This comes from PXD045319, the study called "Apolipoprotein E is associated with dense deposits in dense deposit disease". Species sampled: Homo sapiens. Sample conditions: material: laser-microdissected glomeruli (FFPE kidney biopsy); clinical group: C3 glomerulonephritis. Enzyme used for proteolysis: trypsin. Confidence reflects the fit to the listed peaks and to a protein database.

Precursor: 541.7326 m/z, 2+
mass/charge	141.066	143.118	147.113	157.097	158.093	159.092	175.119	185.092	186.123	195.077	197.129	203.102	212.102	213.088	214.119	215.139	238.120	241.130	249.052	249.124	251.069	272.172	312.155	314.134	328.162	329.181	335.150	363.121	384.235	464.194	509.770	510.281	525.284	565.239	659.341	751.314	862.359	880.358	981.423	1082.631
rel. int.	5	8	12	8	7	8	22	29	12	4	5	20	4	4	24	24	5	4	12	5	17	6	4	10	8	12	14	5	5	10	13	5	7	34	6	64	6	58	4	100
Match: TTEWTEC[Carbamidomethyl]R [confident, 99%]
Modified residues: carbamidomethylation on C7 | Molecular formula: C44H67N13O17S | Precursor mass error: +0.7 ppm | Bonds covered: 7 of 7 | Taxon: Homo sapiens | Precursor neutral mass: 1081.451 Da | Order not shown by the fragments: none
Peak annotations:
| m/z | ion |
|---|---|
| 751.31 | y5 |
| 880.36 | y6 |
| 565.24 | y4 |
| 185.09 | b2-18 |
| 175.12 | y1 |
| 203.10 | b2 |
| 335.15 | y2 |
| 314.13 | b3-18 |
| 464.19 | y3 |
| 159.09 | W immonium |
| 158.09 | y1-17 |
| 862.36 | y6-18 |
| 981.42 | y7 |